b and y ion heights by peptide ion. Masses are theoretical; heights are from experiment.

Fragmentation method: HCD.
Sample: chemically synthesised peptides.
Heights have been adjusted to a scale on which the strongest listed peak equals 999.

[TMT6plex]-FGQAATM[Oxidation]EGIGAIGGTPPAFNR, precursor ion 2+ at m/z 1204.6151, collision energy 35
175.12;220 [y(1)]
289.16;80 [y(2)]
377.24;340 [b(1)]
434.26;250 [b(2)]
436.23;70 [y(3)]
507.27;30 [y(4)]
562.32;579 [b(3)]
604.32;110 [y(5)]
633.36;529 [b(4)]
701.37;999 [y(6)]
704.39;559 [b(5)]
802.42;70 [y(7)]
805.44;380 [b(6)]
859.44;150 [y(8)]
916.46;430 [y(9)]
952.48;60 [b(7)]
1029.55;150 [y(10)]
1081.52;60 [b(8)]
1100.58;100 [y(11)]
1138.54;80 [b(9)]
1157.61;509 [y(12)]
1251.62;80 [b(10)]
1270.69;130 [y(13)]
1308.65;40 [b(11)]
1327.71;509 [y(14)]
1379.68;70 [b(12)]
1456.75;210 [y(15)]
1492.77;40 [b(13)]

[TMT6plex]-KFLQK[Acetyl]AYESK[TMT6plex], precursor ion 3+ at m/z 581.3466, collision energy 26
309.71;20 [b(3)^2]
373.74;20 [b(4)^2]
376.28;999 [y(1)]
378.21;40 [y(4)^2]
458.79;380 [b(5)^2]
463.31;440 [y(2)]
494.31;350 [b(6)^2]
498.78;40 [y(6)^2]
505.33;150 [b(2)]
575.84;110 [b(7)^2]
592.35;430 [y(3)]
618.42;150 [b(3)]
640.37;50 [b(8)^2]
683.88;20 [b(9)^2]
746.48;140 [b(4)]
755.41;490 [y(4)]
826.45;290 [y(5)]
916.58;40 [b(5)]
987.62;80 [b(6)]
996.56;50 [y(6)]

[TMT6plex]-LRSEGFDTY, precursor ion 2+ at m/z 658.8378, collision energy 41
182.08;420 [y(1)]
283.13;140 [y(2)]
343.25;170 [b(1)]
358.22;190 [b(4)^2]
386.73;160 [b(5)^2]
460.26;100 [b(6)^2]
499.36;60 [b(2)]
517.78;999 [b(7)^2]
568.30;30 [b(8)^2]
586.39;20 [b(3)]
715.43;90 [b(4)]
772.45;130 [b(5)]
919.52;60 [b(6)]
974.42;10 [y(8)]
1034.55;170 [b(7)]

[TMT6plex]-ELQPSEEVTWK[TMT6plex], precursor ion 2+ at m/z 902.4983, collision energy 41
359.21;999 [b(1)]
376.28;310 [y(1)]
472.30;500 [b(2)]
562.36;220 [y(2)]
600.36;470 [b(3)]
663.40;200 [y(3)]
697.41;10 [b(4)]
762.47;60 [y(4)]
784.44;30 [b(5)]
891.51;30 [y(5)]
913.48;70 [b(6)]
1020.56;20 [y(6)]
1042.53;90 [b(7)]
1107.59;20 [y(7)]
1141.59;20 [b(8)]
1204.64;70 [y(8)]

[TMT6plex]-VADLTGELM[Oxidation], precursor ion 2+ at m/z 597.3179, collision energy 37
166.05;879 [y(1)]
279.14;300 [y(2)]
329.24;140 [b(1)]
400.28;80 [b(2)]
515.30;719 [b(3)]
628.39;360 [b(4)]
729.43;300 [b(5)]
786.46;500 [b(6)]
915.50;999 [b(7)]
1028.58;90 [b(8)]

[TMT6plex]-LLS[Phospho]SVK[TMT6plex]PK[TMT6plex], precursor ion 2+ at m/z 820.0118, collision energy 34
343.25;639 [b(1)]
376.28;400 [y(1)]
456.34;330 [b(2)]
473.33;999 [y(2)]
508.85;130 [y(5)^2]
583.85;80 [b(6)^2]
830.59;240 [y(3)]
929.65;90 [y(4)]
1016.69;140 [y(5)]

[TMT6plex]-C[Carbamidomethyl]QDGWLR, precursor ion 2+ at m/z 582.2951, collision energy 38
175.12;999 [y(1)]
288.20;60 [y(2)]
390.20;160 [b(1)]
474.28;20 [y(3)]
518.26;80 [b(2)]
531.30;699 [y(4)]
633.29;430 [b(3)]
646.33;30 [y(5)]
690.31;290 [b(4)]
774.39;40 [y(6)]
876.39;160 [b(5)]
989.47;50 [b(6)]